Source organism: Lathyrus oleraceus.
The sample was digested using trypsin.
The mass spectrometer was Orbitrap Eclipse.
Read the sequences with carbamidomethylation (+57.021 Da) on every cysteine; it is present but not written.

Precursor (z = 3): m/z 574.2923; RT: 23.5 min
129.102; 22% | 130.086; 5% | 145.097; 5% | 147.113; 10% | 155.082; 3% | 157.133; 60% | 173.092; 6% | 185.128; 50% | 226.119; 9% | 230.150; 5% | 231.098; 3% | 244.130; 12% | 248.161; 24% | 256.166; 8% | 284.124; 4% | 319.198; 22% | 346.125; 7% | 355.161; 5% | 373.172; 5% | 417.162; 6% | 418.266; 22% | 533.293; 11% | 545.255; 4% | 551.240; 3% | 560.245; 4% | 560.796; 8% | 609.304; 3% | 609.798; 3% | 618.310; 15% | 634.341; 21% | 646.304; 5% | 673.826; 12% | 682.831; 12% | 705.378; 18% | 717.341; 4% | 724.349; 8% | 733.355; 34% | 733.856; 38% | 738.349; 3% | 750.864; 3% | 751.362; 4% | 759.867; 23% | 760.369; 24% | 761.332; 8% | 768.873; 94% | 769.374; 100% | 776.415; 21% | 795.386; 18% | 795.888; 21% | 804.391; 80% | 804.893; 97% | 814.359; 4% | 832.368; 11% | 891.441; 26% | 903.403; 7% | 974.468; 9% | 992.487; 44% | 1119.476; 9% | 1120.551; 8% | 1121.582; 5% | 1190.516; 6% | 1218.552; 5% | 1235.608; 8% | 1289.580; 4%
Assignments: 147.113 (y1 +K), 248.161 (y2 +T), 319.198 (y3 +A), 418.266 (y4 +V), 533.293 (y5 +D), 634.341 (y6 +T), 705.378 (y7 +A), 776.415 (y8 +A), 891.441 (y9 +D), 992.487 (y10 +T), 560.796 (y11²⁺ +K), 1235.608 (y12 +D), 618.310 (y12²⁺), 682.831 (y13²⁺ +E), 733.355 (y14²⁺ +T), 768.873 (y15²⁺ +A), 804.391 (y16²⁺ +A), 185.128 (b2 +IA), 256.166 (b3 +A), 129.102 (y1-H2O), 130.086 (y1-NH3), 230.150 (y2-H2O), 609.304 (y12-H2O²⁺), 609.798 (y12-NH3²⁺), 673.826 (y13-H2O²⁺), 724.349 (y14-H2O²⁺), 759.867 (y15-H2O²⁺), 795.386 (y16-H2O²⁺), 157.133 (a2), 145.097 (int. AT-CO), 155.082 (int. AT-H2O), 173.092 (int. AT), 231.098 (int. TE), 244.130 (int. DK), 346.125 (int. TED), 355.161 (int. EDK-H2O), 373.172 (int. EDK), 417.162 (int. ATED), 733.856 (y14²⁺ isotope), 760.369 (y15-H2O²⁺ isotope), 769.374 (y15²⁺ isotope), 795.888 (y16-H2O²⁺ isotope), 804.893 (y16²⁺ isotope)
Putative peptide: IAATEDKTDAATDVATK, confident, 99%
Modifications: none
Elemental formula: C71H121N19O30
Monoisotopic mass: 1719.8527 Da
Share of listed intensity explained: 90%
Bonds covered: 16 of 16
Protein match: Photosystem I reaction center subunit II, chloroplastic (KIW84_046436, A0A9D4XR09)
Location: 43-59
Precursor neutral mass: 1719.855 Da
Order not fixed by the main ion series: none